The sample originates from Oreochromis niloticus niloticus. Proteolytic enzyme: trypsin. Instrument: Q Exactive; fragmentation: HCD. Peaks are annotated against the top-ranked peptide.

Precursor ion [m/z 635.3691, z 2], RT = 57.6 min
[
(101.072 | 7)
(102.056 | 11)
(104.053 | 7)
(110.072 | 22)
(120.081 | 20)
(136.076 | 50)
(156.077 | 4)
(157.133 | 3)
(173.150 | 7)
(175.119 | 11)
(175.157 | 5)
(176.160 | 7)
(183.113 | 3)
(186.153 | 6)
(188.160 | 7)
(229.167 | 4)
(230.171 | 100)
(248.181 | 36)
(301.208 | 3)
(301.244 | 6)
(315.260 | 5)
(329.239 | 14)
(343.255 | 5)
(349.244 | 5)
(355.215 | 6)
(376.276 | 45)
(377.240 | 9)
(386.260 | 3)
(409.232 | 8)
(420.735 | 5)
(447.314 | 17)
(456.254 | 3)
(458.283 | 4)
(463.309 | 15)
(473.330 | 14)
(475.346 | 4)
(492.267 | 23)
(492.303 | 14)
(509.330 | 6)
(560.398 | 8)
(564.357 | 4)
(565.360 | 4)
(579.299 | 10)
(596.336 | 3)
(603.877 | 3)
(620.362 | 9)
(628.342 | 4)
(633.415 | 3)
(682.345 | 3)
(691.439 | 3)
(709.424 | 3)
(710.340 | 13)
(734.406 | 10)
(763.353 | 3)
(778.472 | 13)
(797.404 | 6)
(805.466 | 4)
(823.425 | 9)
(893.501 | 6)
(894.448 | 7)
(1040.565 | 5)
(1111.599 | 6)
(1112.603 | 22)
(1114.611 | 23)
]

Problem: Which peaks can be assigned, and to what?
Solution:
  376.276 y1 +K[TMT6plex]
  447.314 y2 +A
  560.398 y3 +I
  691.439 y4 +M
  778.472 y5 +S
  893.501 y6 +D
  377.240 b1 +[TMT6plex]-F
  492.267 b2 +D
  579.299 b3 +S
  710.340 b4 +M
  823.425 b5 +I
  349.244 a1
  682.345 a4
  104.053 M immonium
  120.081 F immonium
  230.171 whole tag

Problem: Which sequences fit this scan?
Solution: [TMT6plex]-FDSMIAK[TMT6plex] (confidence 0.99)

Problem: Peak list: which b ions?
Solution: b1, b2, b3, b4 and b5.